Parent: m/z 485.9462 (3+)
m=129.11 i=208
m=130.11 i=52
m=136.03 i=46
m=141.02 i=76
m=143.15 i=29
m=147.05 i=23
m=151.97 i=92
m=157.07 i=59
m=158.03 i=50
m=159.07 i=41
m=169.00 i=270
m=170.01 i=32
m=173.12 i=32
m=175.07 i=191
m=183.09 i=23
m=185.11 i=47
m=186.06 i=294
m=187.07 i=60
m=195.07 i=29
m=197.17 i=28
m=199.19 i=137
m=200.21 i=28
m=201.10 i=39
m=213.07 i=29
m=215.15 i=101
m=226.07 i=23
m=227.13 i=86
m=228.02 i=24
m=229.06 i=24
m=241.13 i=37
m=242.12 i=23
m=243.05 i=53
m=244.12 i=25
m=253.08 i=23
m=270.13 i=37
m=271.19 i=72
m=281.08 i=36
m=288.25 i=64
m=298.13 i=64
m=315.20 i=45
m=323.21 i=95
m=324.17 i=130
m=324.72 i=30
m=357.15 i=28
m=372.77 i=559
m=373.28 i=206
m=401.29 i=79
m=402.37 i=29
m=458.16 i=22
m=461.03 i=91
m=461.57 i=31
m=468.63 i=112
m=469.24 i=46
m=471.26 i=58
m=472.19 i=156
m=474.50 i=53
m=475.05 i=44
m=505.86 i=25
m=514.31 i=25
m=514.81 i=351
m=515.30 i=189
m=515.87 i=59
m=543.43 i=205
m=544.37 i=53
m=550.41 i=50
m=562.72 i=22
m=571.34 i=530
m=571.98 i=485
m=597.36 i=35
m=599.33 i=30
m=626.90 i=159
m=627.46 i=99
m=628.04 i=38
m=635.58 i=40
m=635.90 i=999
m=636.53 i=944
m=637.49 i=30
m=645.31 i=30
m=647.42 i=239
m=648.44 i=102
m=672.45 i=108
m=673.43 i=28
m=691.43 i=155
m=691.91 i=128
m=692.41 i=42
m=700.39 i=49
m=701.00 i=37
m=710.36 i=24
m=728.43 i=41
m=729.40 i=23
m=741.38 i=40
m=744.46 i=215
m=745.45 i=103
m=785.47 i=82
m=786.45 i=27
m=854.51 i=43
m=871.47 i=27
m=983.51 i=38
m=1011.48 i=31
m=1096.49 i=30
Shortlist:
  GQELSRLEAAILR - 99%
Chemical formula: C62H110N20O20; Calculated mass: 1454.8205 Da; Precursor mass error: -2.6 ppm; Bond coverage: 11 of 12; Source protein: Envoplakin (EVPL, Q92817); Residues: 1635-1647; Organism: Homo sapiens; Observed mass: 1454.817 Da
Assignments: y1+ (175.07); y2+ (288.25); y3+ (401.29); y4+ (472.19); y5+ (543.43); y6+ (672.45); y7+ (785.47); y9++ (514.81); y10++ (571.34); y11++ (635.90); b2+ (186.06); b3+ (315.20); b5+ (515.30); y11-H2O++ (626.90); b2-NH3+ (169.00); y3+ 13C (402.37); y5+ 13C (544.37); y6+ 13C (673.43); y7+ 13C (786.45)

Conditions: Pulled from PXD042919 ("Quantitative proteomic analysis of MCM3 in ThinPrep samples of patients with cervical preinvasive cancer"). The sample under study is from Homo sapiens. Recorded for this sample: material: cervical cytology cells (ThinPrep liquid-based sample); method: Orbitrap Fusion, DDA. The proteins were cleaved with trypsin. Low-resolution MS/MS; allow 0.5 m/z on fragment masses.